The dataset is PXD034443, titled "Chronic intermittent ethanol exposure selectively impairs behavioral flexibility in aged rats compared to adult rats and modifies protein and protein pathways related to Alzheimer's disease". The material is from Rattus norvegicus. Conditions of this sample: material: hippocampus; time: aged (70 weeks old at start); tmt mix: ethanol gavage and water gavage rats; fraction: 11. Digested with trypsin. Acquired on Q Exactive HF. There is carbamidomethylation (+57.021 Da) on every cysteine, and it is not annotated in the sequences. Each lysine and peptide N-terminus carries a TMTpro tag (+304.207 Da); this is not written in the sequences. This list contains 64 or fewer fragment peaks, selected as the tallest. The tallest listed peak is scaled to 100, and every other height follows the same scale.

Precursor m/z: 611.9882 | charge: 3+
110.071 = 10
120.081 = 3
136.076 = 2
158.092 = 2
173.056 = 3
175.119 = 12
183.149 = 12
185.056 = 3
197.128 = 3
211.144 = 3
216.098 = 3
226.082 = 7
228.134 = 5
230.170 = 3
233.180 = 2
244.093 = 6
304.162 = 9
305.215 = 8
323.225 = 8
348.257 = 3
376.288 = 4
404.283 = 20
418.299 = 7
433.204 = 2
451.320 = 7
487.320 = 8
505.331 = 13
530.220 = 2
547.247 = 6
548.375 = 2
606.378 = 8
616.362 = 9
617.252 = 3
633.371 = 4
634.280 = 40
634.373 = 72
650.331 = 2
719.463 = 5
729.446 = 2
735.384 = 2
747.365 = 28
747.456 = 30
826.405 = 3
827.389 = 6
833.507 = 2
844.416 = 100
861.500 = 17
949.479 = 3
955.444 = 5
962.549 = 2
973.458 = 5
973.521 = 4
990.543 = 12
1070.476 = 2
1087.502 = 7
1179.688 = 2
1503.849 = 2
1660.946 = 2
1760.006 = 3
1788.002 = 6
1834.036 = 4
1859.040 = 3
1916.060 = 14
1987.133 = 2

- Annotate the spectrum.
  m/z 844.416: y7
m/z 634.373: b3
m/z 634.280: y5
m/z 747.456: b4
m/z 747.365: y6
m/z 404.283: b1
m/z 861.500: b5
m/z 505.331: b2
m/z 175.119: y1
m/z 990.543: b6
m/z 183.149: int PL-CO
m/z 304.162: y2
m/z 616.362: b3-H2O
m/z 487.320: b2-H2O
m/z 305.215: cleaved tag
m/z 606.378: a3
m/z 1087.502: y9
m/z 226.082: int NE-H2O
m/z 547.247: y4
m/z 827.389: y7-NH3
m/z 244.093: int NE
m/z 973.458: y8
m/z 955.444: y8-H2O
m/z 719.463: a4
m/z 228.134: int LN
m/z 376.288: a1
m/z 973.521: b6-NH3
m/z 211.144: int PL
m/z 826.405: y7-H2O
m/z 216.098: int NE-CO
m/z 617.252: y5-NH3
m/z 833.507: a5
m/z 962.549: a6
m/z 729.446: b4-H2O
m/z 158.092: y1-NH3
m/z 530.220: y4-NH3
m/z 1070.476: y9-NH3
m/z 433.204: y3

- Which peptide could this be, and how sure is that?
    VTELNEPLSNEER - 99%

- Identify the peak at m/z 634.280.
  That peak, m/z 634.280, is y5: the last 5 residues (SNEER), charge 1+.

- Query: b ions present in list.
  b1, b2, b3, b4, b5 and b6.

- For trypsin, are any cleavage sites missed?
  There are none.

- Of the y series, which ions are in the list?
  y1, y2, y3, y4, y5, y6, y7, y8 and y9.